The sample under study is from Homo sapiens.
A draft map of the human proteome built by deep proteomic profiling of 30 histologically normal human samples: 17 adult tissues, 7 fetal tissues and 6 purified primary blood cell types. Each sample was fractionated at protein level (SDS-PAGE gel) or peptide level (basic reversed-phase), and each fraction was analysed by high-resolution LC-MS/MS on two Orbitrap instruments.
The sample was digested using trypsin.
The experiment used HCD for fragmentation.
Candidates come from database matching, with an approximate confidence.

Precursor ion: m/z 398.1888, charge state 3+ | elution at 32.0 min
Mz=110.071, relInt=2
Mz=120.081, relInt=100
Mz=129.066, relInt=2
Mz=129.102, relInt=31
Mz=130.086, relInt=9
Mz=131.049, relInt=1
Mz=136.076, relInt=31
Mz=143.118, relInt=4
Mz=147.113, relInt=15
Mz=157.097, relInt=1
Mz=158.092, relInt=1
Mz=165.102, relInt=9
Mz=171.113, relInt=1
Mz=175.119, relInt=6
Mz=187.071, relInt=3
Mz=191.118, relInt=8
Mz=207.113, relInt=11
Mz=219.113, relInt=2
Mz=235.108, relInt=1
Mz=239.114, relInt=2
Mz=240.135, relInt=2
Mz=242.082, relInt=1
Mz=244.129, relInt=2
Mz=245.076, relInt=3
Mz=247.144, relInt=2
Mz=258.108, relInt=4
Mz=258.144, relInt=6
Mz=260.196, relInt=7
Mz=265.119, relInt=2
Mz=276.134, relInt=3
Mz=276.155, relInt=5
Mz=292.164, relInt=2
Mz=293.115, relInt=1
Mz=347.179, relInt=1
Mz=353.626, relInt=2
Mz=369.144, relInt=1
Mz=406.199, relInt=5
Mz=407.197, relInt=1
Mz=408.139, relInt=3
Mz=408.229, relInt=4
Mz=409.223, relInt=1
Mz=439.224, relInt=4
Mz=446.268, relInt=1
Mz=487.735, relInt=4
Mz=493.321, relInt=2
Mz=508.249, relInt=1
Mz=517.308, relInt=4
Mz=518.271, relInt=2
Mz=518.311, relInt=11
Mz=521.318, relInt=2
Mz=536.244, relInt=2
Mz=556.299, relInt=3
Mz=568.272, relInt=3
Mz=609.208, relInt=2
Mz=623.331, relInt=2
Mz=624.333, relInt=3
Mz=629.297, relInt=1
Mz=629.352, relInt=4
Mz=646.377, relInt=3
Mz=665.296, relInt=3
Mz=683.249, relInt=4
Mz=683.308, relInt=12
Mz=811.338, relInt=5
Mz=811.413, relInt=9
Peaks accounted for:
  120.081 imm. F
  129.102 y1-H2O
  136.076 imm. Y
  147.113 y1
  683.308 y5
  130.086 y1-NH3
  191.118 a2
  258.144 y2-H2O
  406.199 y6++
  276.155 y2
  439.224 y3
  487.735 y7++
  568.272 y4
  665.296 y5-H2O
  219.113 b2
  244.129 internal KD
  536.244 internal YKDE
  265.119 internal EY-CO
  235.108 internal AY
  293.115 internal EY
  407.197 internal YKD
Plausible peptides:
1) FAYKDEYEK, very high, 99%
Modified residues: none; Cleavages seen: 7 of 8; Precursor neutral mass: 1191.545 Da; Order taken from the database: F1-A2